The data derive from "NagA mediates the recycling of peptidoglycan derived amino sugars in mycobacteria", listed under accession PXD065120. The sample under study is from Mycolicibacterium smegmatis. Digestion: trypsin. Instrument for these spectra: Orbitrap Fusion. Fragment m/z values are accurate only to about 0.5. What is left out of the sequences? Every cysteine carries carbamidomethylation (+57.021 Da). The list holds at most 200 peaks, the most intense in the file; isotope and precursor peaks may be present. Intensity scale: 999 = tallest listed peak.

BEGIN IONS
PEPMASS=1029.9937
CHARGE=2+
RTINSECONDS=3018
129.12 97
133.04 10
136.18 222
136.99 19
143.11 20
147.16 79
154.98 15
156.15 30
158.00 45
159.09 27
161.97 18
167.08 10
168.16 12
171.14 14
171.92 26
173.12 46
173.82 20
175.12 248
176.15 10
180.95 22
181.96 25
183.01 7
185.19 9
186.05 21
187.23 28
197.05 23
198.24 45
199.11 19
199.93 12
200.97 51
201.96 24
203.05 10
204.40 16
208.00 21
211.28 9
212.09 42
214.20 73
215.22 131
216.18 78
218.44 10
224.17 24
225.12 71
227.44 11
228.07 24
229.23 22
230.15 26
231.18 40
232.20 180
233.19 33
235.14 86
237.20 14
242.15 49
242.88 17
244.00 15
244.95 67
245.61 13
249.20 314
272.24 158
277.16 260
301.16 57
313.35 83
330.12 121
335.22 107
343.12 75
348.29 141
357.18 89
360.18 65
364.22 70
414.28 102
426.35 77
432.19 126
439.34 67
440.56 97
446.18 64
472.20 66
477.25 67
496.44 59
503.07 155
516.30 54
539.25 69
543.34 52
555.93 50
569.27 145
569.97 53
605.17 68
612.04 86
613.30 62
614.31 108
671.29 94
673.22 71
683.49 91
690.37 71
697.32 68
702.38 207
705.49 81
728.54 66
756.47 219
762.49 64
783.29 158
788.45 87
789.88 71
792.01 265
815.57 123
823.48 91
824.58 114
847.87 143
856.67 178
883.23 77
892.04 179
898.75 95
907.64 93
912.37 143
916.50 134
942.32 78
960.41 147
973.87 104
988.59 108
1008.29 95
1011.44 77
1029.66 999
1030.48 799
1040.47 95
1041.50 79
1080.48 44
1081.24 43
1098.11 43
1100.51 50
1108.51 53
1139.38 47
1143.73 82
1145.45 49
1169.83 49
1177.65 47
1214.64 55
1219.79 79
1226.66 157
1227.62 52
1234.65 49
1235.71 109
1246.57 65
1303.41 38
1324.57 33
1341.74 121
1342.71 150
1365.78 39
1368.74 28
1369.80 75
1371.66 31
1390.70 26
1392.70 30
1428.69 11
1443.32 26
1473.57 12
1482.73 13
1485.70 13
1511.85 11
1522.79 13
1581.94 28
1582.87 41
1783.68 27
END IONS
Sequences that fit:
1. LYAEAGLDGEKETIAYCR, probability 99%
Mods: only the fixed ones; Monoisotopic mass: 2057.9728 Da; Intensity explained: 29%; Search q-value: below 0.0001; Species: Mycolicibacterium smegmatis
Interpreted peaks: 249.20 = a2 | 792.01 = y14++ | 277.16 = b2 | 175.12 = y1 | 136.18 = imm. Y | 756.47 = y13++ | 892.04 = y16++ | 856.67 = y15++ | 783.29 = y6 | 1226.66 = y10 | 569.27 = y4 | 912.37 = y7 | 348.29 = b3 | 330.12 = b3-H2O | 1341.74 = y11 | 335.22 = y2 | 973.87 = y17++ | 1040.47 = y8 | 671.29 = y11++ | 1041.50 = y8 iso1 | 690.37 = a7 | 605.17 = b6 | 477.25 = b4 | 1227.62 = y10 iso1 | 158.00 = y1-NH3 | 1582.87 = y14 | 1324.57 = y11-NH3 | 1473.57 = b14-NH3 | 1511.85 = y13